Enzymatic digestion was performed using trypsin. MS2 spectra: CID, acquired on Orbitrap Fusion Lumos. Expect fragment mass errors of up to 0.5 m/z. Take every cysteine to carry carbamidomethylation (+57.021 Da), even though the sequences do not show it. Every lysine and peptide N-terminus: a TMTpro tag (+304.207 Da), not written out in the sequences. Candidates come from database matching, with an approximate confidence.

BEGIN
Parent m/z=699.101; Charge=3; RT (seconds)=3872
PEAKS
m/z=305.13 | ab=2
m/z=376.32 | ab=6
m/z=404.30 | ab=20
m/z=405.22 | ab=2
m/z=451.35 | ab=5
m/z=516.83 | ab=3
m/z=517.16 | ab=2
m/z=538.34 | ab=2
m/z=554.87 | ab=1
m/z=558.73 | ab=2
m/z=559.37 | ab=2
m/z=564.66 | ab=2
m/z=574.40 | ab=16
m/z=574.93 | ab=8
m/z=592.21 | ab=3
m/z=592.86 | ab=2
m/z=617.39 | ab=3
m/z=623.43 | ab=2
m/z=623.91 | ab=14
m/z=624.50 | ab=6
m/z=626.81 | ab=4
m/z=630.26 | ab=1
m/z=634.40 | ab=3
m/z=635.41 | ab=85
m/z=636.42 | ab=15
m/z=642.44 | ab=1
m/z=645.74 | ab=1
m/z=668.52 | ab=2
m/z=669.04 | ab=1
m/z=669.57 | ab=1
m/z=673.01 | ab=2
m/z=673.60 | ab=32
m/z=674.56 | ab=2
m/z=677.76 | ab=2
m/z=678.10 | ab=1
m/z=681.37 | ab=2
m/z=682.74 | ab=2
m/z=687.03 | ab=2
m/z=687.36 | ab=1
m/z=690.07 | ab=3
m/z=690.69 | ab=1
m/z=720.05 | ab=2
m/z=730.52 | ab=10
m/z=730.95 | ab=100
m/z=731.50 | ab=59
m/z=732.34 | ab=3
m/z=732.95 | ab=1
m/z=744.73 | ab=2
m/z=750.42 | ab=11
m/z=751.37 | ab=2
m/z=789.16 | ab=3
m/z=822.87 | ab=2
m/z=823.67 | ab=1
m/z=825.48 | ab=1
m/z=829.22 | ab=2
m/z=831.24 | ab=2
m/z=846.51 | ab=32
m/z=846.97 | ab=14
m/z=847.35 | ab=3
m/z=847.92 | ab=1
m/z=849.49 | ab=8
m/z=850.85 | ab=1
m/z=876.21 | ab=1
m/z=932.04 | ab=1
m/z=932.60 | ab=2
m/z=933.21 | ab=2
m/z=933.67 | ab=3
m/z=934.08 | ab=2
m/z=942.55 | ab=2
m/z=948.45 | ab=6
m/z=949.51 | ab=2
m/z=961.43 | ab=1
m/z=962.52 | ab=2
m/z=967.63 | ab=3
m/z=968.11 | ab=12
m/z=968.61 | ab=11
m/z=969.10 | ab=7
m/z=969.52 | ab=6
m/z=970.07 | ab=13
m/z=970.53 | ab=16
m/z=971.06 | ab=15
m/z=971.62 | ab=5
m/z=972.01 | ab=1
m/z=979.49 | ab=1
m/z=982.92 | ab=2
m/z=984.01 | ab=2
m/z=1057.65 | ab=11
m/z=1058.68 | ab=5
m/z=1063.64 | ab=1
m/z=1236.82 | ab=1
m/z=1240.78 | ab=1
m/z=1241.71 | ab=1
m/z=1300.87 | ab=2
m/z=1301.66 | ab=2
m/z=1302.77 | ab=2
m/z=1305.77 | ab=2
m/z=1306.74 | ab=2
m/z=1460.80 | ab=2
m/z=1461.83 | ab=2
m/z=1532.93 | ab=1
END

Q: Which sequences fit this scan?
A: VPVKDVVDPSK
Probability correct: 0.99
Competing matches: n/a

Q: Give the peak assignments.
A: 376.32 = a1; 404.30 = b1; 405.22 = b1 iso1; 451.35 = y1; 516.83 = b4++; 574.40 = b5++; 617.39 = y3-H2O; 623.91 = b6++; 635.41 = y3; 636.42 = y3 iso1; 673.60 = b7++; 730.95 = b8++; 750.42 = y4; 751.37 = y4 iso1; 789.16 = y9-H2O++; 846.51 = y10++; 849.49 = y5; 948.45 = y6; 949.51 = y6 iso1; 1460.80 = b8; 1461.83 = b8 iso1

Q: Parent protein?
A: Filamin-B (FLNB, O75369), residues 1413 to 1423.

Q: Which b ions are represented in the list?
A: b1, b4, b5, b6, b7 and b8.

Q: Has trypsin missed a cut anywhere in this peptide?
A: Yes; the enzyme missed 1, after K4.